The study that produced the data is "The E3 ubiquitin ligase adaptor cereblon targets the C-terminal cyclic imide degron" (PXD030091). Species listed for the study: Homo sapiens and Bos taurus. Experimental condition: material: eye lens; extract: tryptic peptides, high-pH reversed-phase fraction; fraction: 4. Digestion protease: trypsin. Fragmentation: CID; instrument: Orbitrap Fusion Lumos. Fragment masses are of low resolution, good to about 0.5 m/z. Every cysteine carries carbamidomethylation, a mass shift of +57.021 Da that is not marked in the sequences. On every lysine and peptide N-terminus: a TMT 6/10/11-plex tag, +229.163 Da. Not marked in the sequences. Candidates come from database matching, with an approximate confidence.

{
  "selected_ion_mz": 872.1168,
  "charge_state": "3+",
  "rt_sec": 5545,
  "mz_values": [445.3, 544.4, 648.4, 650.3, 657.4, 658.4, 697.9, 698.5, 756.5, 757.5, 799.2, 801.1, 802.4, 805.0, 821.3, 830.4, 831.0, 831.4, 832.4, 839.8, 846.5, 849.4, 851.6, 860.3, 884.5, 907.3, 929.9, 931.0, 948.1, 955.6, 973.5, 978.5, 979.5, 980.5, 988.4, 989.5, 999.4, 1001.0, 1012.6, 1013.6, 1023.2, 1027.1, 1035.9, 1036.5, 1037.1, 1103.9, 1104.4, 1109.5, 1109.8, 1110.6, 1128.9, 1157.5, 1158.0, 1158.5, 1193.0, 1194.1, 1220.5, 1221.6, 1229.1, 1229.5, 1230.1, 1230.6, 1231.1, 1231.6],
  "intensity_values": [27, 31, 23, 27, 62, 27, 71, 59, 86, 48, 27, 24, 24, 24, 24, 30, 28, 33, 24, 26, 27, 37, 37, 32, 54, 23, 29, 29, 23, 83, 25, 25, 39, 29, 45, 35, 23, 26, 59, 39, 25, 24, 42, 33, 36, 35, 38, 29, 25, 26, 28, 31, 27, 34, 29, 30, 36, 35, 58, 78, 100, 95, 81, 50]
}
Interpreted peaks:
| m/z | ion |
|---|---|
| 445.3 | b3 |
| 544.4 | b4 |
| 648.4 | b11 2+ |
| 650.3 | y3 |
| 657.4 | b5 |
| 658.4 | b5 isotope |
| 697.9 | b12 2+ |
| 756.5 | b6 |
| 757.5 | b6 isotope |
| 830.4 | y12 2+ |
| 831.4 | y5-H2O |
| 849.4 | y5 |
| 884.5 | b7 |
| 929.9 | y14 2+ |
| 955.6 | b8 |
| 979.5 | y15 2+ |
| 1012.6 | b9 |
| 1013.6 | b9 isotope |
| 1027.1 | y16-H2O 2+ |
| 1035.9 | y16 2+ |
| 1157.5 | y19 2+ |
| 1220.5 | y8 |
Putative peptide: AGSVLVQAGPWVGYEQANCK and a sodium ion in place of a proton (+21.982 Da), position not fixed by the fragments [high, 90%]
Measured neutral mass: 2613.329 Da